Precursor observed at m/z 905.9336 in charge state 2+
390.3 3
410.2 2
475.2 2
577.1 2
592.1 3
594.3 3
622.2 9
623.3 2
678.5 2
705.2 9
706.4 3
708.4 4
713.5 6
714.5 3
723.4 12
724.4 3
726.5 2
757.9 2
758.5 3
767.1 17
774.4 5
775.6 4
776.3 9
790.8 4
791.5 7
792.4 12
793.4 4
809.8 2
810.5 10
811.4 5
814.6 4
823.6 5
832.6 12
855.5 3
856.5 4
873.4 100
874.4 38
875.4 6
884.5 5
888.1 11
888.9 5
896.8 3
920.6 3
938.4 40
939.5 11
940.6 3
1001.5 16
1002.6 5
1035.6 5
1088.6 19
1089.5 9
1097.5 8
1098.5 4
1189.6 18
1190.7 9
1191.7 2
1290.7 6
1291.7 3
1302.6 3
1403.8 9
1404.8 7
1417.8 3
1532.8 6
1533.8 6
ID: VMYDLTSKPPGTIEME
Match probability: 99%
Modified residues: none | Formula: C79H127N17O27S2 | Calculated monoisotopic mass: 1809.8529 Da | Precursor mass error: -0.1 ppm | Bond coverage: 10 of 15 | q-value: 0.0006 | Organism: Butyrivibrio fibrisolvens | Precursor neutral mass: 1809.853 Da | Order not fixed by the main ion series: V1-Y3, L5-T6, P10-T12
Fragment annotation:
390.3 3 unknown
410.2 2 unknown
475.2 2 unknown
577.1 2 unknown
592.1 3 unknown
594.3 3 a5
622.2 9 y5 or b5
623.3 2 unknown
678.5 2 unknown
705.2 9 b6-H2O
706.4 3 unknown
708.4 4 unknown
713.5 6 unknown
714.5 3 unknown
723.4 12 b6
724.4 3 b6 M+1
726.5 2 unknown
757.9 2 unknown
758.5 3 unknown
767.1 17 b14^2+
774.4 5 unknown
775.6 4 unknown
776.3 9 y7
790.8 4 unknown
791.5 7 unknown
792.4 12 b7-H2O
793.4 4 unknown
809.8 2 unknown
810.5 10 b7
811.4 5 b7 M+1
814.6 4 unknown
823.6 5 unknown
832.6 12 b15^2+
855.5 3 y8-H2O
856.5 4 unknown
873.4 100 y8
874.4 38 y8 M+1
875.4 6 unknown
884.5 5 unknown
888.1 11 unknown
888.9 5 unknown
896.8 3 unknown
920.6 3 b8-H2O
938.4 40 b8
939.5 11 b8 M+1
940.6 3 unknown
1001.5 16 y9
1002.6 5 y9 M+1
1035.6 5 b9
1088.6 19 y10
1089.5 9 y10 M+1
1097.5 8 unknown
1098.5 4 unknown
1189.6 18 y11 or b11
1190.7 9 unknown
1191.7 2 unknown
1290.7 6 b12
1291.7 3 b12 M+1
1302.6 3 y12
1403.8 9 b13
1404.8 7 b13 M+1
1417.8 3 y13
1532.8 6 b14
1533.8 6 b14 M+1

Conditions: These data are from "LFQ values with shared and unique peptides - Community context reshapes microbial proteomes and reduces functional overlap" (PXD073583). Sample details: medium: YCFA medium. The proteins underwent trypsin digestion. Fragmentation used: CID. Fragment masses are of low resolution, good to about 0.5 m/z.